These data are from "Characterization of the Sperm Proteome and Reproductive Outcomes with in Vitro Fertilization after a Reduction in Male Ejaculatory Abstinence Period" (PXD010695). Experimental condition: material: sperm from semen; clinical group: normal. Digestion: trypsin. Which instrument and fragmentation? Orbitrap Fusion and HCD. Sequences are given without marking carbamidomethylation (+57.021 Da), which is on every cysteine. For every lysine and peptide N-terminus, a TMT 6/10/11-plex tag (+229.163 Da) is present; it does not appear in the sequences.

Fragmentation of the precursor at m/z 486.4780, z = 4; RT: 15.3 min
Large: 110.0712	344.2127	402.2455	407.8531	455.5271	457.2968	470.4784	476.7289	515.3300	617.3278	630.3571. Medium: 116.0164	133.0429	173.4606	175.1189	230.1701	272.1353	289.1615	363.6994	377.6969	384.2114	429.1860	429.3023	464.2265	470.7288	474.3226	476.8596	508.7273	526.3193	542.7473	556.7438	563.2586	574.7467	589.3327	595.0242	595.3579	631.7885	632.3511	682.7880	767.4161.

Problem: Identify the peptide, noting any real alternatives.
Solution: NLCHM(ox)DCHDLLNR - 99%

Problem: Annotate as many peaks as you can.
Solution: 110.07 (imm. H); 133.04 (imm. C(cam)); 175.12 (y1); 230.17 (whole tag); 272.14 (y2-NH3); 289.16 (y2); 344.21 (b1); 377.70 (b4++); 384.21 (y6++); 402.25 (y3); 429.30 (a2); 457.30 (b2); 464.23 (y7++); 470.48 (precursor-CH4SO++++); 470.73 (precursor-CH4SO++++ M+1); 476.86 (b9+++); 508.73 (b6++); 515.33 (y4); 589.33 (a3); 617.33 (b3); 630.36 (y5); 767.42 (y6)

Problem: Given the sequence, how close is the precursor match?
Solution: Expected m/z 486.4775; deviation +0.9 ppm.